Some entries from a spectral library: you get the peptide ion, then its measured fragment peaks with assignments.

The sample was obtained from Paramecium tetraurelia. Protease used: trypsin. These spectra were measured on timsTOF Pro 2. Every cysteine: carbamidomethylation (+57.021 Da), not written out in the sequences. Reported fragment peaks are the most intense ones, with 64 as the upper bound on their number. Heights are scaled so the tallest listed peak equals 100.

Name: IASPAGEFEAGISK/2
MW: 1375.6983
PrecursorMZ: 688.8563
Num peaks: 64
97.482 3
120.081 10 F immonium
129.102 8 y(1)-H2O
130.086 3 y(1)-NH3
136.076 19
141.102 10 int(PA-CO)
147.112 7 y(1)
157.097 9 int(SP-CO)
157.133 16 a(2)
159.076 3 int(AS)
169.097 11 int(PA)
185.071 2
185.091 9 int(SP)
185.128 29 b(2)
187.071 2 int(GE)
187.143 3
218.149 3
233.163 3
234.144 15 y(2)
238.118 9 int(ASP-H2O)
247.143 7
256.128 9 int(ASP)
272.159 9 b(3)
276.165 12
286.138 3
299.139 17
327.133 3
334.139 6 int(GEF)
355.160 6 int(PAGE)
404.248 6 y(4)
405.212 7
410.170 3
423.207 6
424.182 2
429.269 3
433.206 10
437.288 10
442.193 2
475.285 9 y(5)
504.282 4
596.791 11 y(12)++
604.328 4 y(6)
651.301 3
709.310 6
748.354 4
751.401 17 y(7)
752.387 2
779.637 2
819.366 2
820.338 4
837.371 5
845.412 95
872.413 3
880.436 9 y(8)
918.409 6
937.460 52 y(9)
950.455 4
959.433 4
1008.497 30 y(10)
1051.502 16
1073.131 3
1105.544 100 y(11)
1192.591 22
1263.594 10
Confidence in the match: very high, 99%